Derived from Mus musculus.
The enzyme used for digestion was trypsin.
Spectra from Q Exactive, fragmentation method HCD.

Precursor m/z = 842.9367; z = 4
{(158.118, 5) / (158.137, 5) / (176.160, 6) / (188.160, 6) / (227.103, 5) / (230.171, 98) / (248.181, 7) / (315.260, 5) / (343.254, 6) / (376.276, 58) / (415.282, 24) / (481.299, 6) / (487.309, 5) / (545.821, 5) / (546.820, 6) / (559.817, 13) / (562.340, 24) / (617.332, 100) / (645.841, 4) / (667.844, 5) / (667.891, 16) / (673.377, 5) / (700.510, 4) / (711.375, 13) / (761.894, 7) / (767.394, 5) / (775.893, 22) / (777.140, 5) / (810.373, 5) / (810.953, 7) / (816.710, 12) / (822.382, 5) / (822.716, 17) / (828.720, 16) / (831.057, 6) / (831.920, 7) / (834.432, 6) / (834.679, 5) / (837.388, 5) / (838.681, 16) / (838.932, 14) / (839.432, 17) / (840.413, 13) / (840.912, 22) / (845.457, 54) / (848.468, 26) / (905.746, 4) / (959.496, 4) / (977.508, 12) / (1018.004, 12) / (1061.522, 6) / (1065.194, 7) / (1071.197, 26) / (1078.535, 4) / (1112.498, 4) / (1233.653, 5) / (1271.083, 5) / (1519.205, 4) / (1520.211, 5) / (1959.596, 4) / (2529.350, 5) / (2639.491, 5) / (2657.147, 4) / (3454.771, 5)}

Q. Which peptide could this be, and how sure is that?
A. {"(tmt)-LK(tmt)EC(cam)EDTSEEPEEK(tmt)EGTQGEK(tmt)": 0.99}

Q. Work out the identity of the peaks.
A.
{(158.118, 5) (unknown) / (158.137, 5) (unknown) / (176.160, 6) (unknown) / (188.160, 6) (unknown) / (227.103, 5) (EP internal) / (230.171, 98) (tag ion) / (248.181, 7) (unknown) / (315.260, 5) (a1) / (343.254, 6) (b1) / (376.276, 58) (y1) / (415.282, 24) (b3(2+)) / (481.299, 6) (unknown) / (487.309, 5) (y2-H2O) / (545.821, 5) (unknown) / (546.820, 6) (unknown) / (559.817, 13) (b5(2+)) / (562.340, 24) (y3) / (617.332, 100) (b6(2+)) / (645.841, 4) (unknown) / (667.844, 5) (unknown) / (667.891, 16) (y8(2+)) / (673.377, 5) (y4-NH3) / (700.510, 4) (b2) / (711.375, 13) (b8(2+)) / (761.894, 7) (unknown) / (767.394, 5) (unknown) / (775.893, 22) (b9(2+)) / (777.140, 5) (unknown) / (810.373, 5) (unknown) / (810.953, 7) (unknown) / (816.710, 12) (unknown) / (822.382, 5) (unknown) / (822.716, 17) (unknown) / (828.720, 16) (unknown) / (831.057, 6) (unknown) / (831.920, 7) (unknown) / (834.432, 6) (unknown) / (834.679, 5) (unknown) / (837.388, 5) (unknown) / (838.681, 16) (precursor-NH3(4+)) / (838.932, 14) (precursor-NH3(4+) 13C) / (839.432, 17) (unknown) / (840.413, 13) (b10(2+)) / (840.912, 22) (b10(2+) 13C) / (845.457, 54) (y11(2+)) / (848.468, 26) (y6) / (905.746, 4) (unknown) / (959.496, 4) (y7-H2O) / (977.508, 12) (y7) / (1018.004, 12) (y14(2+)) / (1061.522, 6) (unknown) / (1065.194, 7) (unknown) / (1071.197, 26) (unknown) / (1078.535, 4) (unknown) / (1112.498, 4) (unknown) / (1233.653, 5) (b6) / (1271.083, 5) (unknown) / (1519.205, 4) (unknown) / (1520.211, 5) (unknown) / (1959.596, 4) (unknown) / (2529.350, 5) (unknown) / (2639.491, 5) (unknown) / (2657.147, 4) (unknown) / (3454.771, 5) (unknown)}

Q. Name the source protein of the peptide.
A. Large neutral amino acids transporter small subunit 4 (Slc43a2, Q8CGA3), residues 389 to 409.